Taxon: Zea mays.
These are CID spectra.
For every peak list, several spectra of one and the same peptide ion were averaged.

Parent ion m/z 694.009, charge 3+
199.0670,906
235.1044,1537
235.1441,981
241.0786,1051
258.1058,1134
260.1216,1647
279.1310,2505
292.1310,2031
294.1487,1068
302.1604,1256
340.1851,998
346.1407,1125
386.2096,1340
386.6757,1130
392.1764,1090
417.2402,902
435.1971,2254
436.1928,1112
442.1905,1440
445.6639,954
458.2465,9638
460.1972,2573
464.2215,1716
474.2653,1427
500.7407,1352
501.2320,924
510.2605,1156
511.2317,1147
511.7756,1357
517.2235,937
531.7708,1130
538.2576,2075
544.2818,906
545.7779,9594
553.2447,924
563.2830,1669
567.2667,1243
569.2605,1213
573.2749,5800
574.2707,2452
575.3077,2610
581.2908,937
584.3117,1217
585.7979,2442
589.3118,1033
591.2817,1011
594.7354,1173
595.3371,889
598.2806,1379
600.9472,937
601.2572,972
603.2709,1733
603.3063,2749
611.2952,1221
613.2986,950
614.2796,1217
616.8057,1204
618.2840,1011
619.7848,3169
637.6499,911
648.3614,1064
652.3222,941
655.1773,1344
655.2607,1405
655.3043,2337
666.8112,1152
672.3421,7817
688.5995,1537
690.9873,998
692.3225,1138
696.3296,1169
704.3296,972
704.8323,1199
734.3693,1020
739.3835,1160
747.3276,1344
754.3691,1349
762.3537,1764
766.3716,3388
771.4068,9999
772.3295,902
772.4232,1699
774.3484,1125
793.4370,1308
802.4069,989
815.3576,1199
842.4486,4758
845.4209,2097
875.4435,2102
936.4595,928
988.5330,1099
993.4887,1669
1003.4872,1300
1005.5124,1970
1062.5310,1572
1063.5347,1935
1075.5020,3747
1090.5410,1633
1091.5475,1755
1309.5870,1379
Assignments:
b3 260.1216
internal GYA 292.1310
y6++ 386.2096
b5-H2O 442.1905
y3 458.2465
b5 460.1972
y9++ 531.7708
y4 573.2749
y4 M+1 574.2707
y5 672.3421
b7 747.3276
y6 771.4068
y6 M+1 772.4232
y14-NH3++ 802.4069
y7 842.4486
y8 1005.5124
y9 1062.5310
y9 M+1 1063.5347
b11 1075.5020
b13 1309.5870
Putative peptide: TGTEAWTASLGYAVVDPWR [high]
Mods: none; Share of listed intensity explained: 36%; Bonds covered: 10 of 18; Order taken from the database: T1-T3, E4-A5, W6-T7, A8-L10, P17-R19